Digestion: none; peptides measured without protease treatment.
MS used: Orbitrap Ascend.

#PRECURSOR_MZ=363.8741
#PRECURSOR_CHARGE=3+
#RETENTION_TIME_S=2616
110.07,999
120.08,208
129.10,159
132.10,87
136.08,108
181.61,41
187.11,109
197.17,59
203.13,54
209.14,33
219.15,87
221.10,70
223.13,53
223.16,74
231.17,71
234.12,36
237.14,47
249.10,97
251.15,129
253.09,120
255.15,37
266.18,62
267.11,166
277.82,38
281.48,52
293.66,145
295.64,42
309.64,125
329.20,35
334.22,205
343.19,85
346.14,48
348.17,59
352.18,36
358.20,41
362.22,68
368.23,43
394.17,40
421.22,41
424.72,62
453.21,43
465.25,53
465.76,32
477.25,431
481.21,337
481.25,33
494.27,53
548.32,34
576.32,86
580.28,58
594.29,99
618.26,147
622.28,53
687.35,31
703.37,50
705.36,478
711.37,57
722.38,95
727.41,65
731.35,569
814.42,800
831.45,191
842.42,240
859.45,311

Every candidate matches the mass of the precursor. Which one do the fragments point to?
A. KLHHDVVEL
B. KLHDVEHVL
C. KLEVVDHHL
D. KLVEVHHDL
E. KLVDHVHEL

KLHDVEHVL (B). Matched fragment ions of the b and y series: 4 for A, 9 for B, 3 for C, 3 for D and 3 for E.

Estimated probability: 99%
Annotation:
110.07,imm. H
132.10,y1
181.61,b3-NH3++
231.17,y2
358.20,parent-NH3+++
362.22,b3-NH3
368.23,y3
421.22,b7-H2O++
424.72,y7++
465.25,int(LHDV)
477.25,b4-NH3
481.21,int(HDVE)
481.25,y8++
494.27,b4
576.32,b5-NH3
705.36,b6-NH3
711.37,y6
722.38,b6
831.45,a7
842.42,b7-NH3
859.45,b7